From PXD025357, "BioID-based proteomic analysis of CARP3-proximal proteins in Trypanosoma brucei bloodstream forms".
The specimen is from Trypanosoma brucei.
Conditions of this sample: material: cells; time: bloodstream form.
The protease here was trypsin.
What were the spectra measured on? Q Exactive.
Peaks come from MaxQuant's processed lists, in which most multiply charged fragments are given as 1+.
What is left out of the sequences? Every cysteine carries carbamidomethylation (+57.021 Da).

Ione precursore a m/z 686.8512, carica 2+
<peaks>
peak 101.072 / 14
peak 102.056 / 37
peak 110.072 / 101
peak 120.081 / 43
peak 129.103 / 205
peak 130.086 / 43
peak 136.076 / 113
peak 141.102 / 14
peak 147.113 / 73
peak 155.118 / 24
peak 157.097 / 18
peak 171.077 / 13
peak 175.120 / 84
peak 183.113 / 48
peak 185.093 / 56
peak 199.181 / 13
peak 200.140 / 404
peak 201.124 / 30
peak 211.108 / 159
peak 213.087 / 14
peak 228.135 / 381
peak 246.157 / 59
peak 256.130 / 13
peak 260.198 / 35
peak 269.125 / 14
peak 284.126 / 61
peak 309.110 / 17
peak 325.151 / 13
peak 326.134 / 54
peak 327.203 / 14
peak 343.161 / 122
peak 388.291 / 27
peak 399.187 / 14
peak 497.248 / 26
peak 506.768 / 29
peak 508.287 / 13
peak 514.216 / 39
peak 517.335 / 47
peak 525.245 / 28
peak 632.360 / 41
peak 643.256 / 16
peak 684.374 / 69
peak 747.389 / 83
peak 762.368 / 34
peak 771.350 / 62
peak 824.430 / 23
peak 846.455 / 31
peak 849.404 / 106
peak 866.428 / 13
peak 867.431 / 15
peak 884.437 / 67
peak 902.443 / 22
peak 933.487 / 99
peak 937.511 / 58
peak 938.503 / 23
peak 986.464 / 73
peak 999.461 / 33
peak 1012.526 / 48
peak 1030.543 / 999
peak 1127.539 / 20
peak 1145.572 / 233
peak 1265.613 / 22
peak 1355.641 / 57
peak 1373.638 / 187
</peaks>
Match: NLDPSVDDEKLK, very strong
Formula: C58H97N15O23; Matched intensity: 67%; Bonds covered: 10 of 11; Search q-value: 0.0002; Protein: Polyadenylate-binding protein (Tb09.211.2150, Q38DU2); Observed mass: 1371.688 Da; Residues whose order the peaks leave open: N1-L2
Assignments: 102.056 = imm. E; 129.103 = y1-18; 130.086 = y1-17; 147.113 = y1; 157.097 = int. PS-28; 185.093 = int. PS; 200.140 = a2; 211.108 = b2-17; 213.087 = int. DP; 228.135 = b2; 260.198 = y2; 325.151 = b3-18; 326.134 = b3-17; 343.161 = b3; 388.291 = y3; 399.187 = int. DPSV; 506.768 = y9-18^2+; 514.216 = int. PSVDD; 517.335 = y4; 632.360 = y5; 643.256 = int. PSVDDE; 747.389 = y6; 846.455 = y7; 933.487 = y8; 1012.526 = y9-18; 1030.543 = y9; 1145.572 = y10